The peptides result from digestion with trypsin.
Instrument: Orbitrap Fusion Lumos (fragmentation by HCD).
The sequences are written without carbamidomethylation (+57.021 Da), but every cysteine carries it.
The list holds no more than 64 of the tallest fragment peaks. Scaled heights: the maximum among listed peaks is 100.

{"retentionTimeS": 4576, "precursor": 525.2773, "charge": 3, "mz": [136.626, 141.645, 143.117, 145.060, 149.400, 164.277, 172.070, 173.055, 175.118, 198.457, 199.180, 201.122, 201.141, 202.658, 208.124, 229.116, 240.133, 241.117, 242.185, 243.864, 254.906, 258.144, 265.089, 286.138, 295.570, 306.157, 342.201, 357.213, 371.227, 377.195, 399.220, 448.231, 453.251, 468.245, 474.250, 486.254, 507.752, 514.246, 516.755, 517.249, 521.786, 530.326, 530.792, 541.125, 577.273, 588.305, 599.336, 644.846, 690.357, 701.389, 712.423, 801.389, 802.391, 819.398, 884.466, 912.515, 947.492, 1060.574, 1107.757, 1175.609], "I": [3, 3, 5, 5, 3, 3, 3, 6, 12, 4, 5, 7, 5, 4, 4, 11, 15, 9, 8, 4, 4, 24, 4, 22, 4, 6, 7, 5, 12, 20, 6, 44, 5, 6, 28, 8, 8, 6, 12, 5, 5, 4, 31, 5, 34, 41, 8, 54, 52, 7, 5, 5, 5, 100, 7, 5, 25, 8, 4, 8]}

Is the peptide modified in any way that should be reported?
Yes, modified as follows: deamidation on N1.

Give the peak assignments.
a2 at 145.06, b2 at 173.06, y1 at 175.12, int(ID-CO) at 201.12, int(ID) at 229.12, int(LK) at 242.19, a3 at 258.14, b3 at 286.14, y2 at 306.16, int(IID) at 342.20, int(DLK) at 357.21, a4 at 371.23, y3 at 377.20, b4 at 399.22, y4 at 448.23, y8++ at 474.25, a5 at 486.25, b5 at 514.25, y9-H2O++ at 521.79, y9++ at 530.79, y5 at 577.27, y10++ at 588.31, y11++ at 644.85, y6 at 690.36, y12++ at 701.39, y7-H2O at 801.39, y7-H2O 13C at 802.39, y7 at 819.40, b8 at 884.47, y8 at 947.49, y9 at 1060.57, y10 at 1175.61

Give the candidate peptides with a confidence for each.
N[Deamidated]GIIDLKELEAAMR
Match probability: 0.98

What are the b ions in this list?
b2, b3, b4, b5 and b8.